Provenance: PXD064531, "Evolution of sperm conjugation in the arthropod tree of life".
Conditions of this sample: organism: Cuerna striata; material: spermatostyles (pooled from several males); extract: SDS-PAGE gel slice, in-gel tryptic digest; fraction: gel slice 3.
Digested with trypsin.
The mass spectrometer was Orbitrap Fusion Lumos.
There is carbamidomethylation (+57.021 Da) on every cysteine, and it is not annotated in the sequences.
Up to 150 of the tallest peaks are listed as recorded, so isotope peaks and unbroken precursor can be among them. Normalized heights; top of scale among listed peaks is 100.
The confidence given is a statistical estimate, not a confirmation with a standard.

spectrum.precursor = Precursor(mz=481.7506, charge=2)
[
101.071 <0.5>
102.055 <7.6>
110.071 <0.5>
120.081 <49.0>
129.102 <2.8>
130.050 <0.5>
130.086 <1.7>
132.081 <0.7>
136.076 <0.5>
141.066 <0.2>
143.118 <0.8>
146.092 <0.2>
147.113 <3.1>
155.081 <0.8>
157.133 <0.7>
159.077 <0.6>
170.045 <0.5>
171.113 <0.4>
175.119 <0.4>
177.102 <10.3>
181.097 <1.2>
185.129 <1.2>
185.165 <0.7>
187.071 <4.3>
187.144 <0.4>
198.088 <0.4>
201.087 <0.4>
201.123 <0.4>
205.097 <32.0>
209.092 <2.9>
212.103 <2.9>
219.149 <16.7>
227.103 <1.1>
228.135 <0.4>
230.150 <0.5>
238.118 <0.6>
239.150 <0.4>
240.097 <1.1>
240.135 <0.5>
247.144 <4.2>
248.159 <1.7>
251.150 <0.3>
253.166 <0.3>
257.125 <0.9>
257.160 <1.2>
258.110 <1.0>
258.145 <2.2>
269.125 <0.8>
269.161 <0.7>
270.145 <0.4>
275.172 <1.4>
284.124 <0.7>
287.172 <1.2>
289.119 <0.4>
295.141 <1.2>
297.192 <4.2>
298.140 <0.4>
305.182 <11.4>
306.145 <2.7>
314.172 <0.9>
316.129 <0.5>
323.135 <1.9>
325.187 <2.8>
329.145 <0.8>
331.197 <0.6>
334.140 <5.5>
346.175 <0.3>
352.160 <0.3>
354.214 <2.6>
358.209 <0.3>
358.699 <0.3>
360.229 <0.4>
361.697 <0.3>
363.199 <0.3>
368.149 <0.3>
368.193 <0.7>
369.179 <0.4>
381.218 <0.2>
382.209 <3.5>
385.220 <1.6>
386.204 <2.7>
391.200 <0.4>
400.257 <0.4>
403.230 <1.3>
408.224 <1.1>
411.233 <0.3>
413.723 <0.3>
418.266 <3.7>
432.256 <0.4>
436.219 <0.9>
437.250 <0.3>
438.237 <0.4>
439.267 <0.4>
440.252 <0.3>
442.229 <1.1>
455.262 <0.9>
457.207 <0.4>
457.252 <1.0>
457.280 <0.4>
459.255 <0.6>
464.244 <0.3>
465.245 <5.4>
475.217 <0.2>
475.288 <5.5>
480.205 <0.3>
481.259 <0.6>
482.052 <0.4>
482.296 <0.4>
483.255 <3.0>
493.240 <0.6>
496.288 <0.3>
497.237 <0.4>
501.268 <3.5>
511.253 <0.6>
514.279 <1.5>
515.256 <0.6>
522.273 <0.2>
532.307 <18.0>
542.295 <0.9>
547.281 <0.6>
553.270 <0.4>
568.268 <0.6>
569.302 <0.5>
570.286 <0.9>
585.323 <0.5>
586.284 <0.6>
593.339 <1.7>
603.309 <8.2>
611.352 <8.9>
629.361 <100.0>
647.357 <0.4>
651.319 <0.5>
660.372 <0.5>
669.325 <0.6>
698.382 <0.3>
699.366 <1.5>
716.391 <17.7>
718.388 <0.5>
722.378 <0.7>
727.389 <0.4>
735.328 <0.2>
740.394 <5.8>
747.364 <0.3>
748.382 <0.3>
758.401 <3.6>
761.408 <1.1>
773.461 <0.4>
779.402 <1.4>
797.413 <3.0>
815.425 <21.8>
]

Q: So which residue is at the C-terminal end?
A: Lysine [K].

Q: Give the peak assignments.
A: 629.361: y7 | 120.081: imm. F | 205.097: b2 | 815.425: y9 | 532.307: y6 | 305.182: y3 | 177.102: a2 | 611.352: y7-H2O | 102.055: imm. E | 740.394: y8-H2O | 475.288: y5 | 334.140: b3 | 187.071: internal GE | 418.266: y4 | 758.401: y8 | 382.209: internal PGGLG | 147.113: y1 | 483.255: internal PGGLGT | 797.413: y9-H2O | 212.103: internal PGG | 209.092: internal EP-H2O | 325.187: internal PGGL | 129.102: y1-H2O | 306.145: a3 | 258.145: y6-NH3(2+) | 130.086: y1-NH3 | 248.159: y2 | 287.172: y3-H2O | 227.103: internal EP | 155.081: internal PG | 143.118: internal GL-CO | 284.124: internal GEP | 159.077: internal GT | 230.150: y2-H2O | 316.129: b3-H2O | 457.280: y5-H2O | 228.135: internal GGL | 171.113: internal GL | 400.257: y4-H2O | 141.066: internal GT-H2O

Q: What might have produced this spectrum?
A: FGEPGGLGTK (prob. 99%)
Likely interfering peptide: FVLAEQQK/2 at m/z 481.77, with 247.144: b2 | 275.172: y2 | 360.229: b3 | 403.230: y3 | 603.309: y5 | 716.391: y6